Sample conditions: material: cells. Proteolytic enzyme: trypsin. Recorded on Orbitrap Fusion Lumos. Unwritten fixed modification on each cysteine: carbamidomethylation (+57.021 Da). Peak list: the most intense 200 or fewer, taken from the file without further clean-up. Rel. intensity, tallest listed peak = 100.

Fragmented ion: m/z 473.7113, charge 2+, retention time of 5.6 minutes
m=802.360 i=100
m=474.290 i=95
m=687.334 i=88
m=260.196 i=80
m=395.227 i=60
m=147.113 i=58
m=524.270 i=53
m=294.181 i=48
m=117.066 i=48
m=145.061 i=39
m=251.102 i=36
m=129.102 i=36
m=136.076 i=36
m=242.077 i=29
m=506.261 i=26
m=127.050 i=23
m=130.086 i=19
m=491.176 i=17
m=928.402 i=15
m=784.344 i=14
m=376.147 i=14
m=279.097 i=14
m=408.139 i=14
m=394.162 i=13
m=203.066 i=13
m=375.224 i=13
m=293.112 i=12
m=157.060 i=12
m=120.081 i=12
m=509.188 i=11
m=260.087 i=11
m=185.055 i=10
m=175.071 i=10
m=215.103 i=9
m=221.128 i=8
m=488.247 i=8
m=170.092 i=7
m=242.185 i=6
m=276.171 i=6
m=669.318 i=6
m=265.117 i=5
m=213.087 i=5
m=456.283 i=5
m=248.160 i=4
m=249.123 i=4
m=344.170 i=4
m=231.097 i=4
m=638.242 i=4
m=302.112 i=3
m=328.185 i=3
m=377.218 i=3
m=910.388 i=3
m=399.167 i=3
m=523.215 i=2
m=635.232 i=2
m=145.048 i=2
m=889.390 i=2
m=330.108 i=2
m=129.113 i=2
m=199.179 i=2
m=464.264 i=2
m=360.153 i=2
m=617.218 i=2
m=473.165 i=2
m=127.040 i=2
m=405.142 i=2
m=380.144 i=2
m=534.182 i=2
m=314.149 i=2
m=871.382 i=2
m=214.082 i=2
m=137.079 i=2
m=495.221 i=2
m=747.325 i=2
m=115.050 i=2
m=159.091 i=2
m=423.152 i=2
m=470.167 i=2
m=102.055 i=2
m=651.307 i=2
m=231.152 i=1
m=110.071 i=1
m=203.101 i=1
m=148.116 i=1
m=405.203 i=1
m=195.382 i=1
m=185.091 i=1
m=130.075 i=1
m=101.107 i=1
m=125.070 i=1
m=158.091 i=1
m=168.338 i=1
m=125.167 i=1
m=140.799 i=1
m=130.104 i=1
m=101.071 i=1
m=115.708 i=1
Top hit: GSDYETFK, 99%
Modified residues: none
Elemental formula: C42H59N9O16
Monoisotopic mass: 945.4080 Da
Matched intensity: 73%
Bonds covered: 7 of 7
Residues whose order the peaks leave open: none
Matched peaks: y6 = 802.360, y5 = 687.334, y3 = 395.227, y1 = 147.113, y4 = 524.270, y2 = 294.181, a2 = 117.066, b2 = 145.061, internal DY-CO = 251.102, y1-H2O = 129.102, imm(Y) = 136.076, b3-H2O = 242.077, y4-H2O = 506.261, b2-H2O = 127.050, y1-NH3 = 130.086, y6-H2O = 784.344, internal YET-H2O = 376.147, internal DY = 279.097, internal DYE = 408.139, internal YET = 394.162, internal SD = 203.066, internal YE = 293.112, imm(F) = 120.081, internal DYET = 509.188, b3 = 260.087, internal SD-H2O = 185.055, internal SD-CO = 175.071, internal TF-CO = 221.128, y2-H2O = 276.171, y5-H2O = 669.318, internal YE-CO = 265.117, internal ET-H2O = 213.087, internal TF = 249.123, y5^2+ = 344.170, internal ET = 231.097, y3-H2O = 377.218, b6-H2O = 635.232, y7 = 889.390, b4-H2O = 405.142, b5-H2O = 534.182, y7-H2O = 871.382, imm(Y) isotope = 137.079, b4 = 423.152, imm(E) = 102.055, internal ET-CO = 203.101, y1 isotope = 148.116, imm(K) = 101.107